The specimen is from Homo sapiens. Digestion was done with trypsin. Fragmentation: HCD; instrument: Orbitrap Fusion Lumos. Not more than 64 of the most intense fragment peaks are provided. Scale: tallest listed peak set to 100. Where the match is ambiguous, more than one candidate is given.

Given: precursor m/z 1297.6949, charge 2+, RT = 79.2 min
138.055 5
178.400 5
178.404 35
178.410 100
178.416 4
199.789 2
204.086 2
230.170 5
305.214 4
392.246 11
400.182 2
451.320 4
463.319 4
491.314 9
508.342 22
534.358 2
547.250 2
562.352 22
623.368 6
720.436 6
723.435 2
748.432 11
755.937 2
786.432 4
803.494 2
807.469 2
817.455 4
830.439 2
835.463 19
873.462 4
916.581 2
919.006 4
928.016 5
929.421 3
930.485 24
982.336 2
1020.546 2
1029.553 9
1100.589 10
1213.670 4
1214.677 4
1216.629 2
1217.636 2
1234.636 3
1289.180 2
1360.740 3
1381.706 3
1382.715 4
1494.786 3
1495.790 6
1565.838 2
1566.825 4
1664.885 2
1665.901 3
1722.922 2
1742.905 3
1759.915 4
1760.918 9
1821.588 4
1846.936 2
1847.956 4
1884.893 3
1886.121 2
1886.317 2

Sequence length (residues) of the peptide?
Number of residues: 19.

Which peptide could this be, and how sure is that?
#1 [TMTpro]-SVAWSPSSQFLAVGSYDGK[TMTpro] (0.99)

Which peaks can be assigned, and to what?
451.320 y1+, 508.342 y2+, 623.368 y3+, 786.432 y4+, 873.462 y5+, 930.485 y6+, 1029.553 y7+, 1100.589 y8+, 1213.670 y9+, 1360.740 y10+, 1759.915 y14+, 1846.936 y15+, 392.246 b1+, 491.314 b2+, 562.352 b3+, 748.432 b4+, 835.463 b5+, 1234.636 b9+, 1381.706 b10+, 1494.786 b11+, 1565.838 b12+, 1664.885 b13+, 1742.905 y14-NH3+, 817.455 b5-H2O+, 1216.629 b9-H2O+, 463.319 a2+, 534.358 a3+, 720.436 a4+, 807.469 a5+, 1289.180 prec-NH3++, 400.182 internal PSSQ, 547.250 internal PSSQF, 305.214 cleaved tag, 1214.677 y9+ isotope, 1217.636 b9-H2O+ isotope, 1382.715 b10+ isotope, 1495.790 b11+ isotope, 1665.901 b13+ isotope

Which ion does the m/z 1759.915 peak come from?
Peak m/z 1759.915 -> y14+: the last 14 residues (PSSQFLAVGSYDGK), charge 1+.

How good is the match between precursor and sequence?
The error is +3.0 ppm, given a calculated m/z of 1297.6910.

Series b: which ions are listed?
b1, b2, b3, b4, b5, b9, b10, b11, b12 and b13.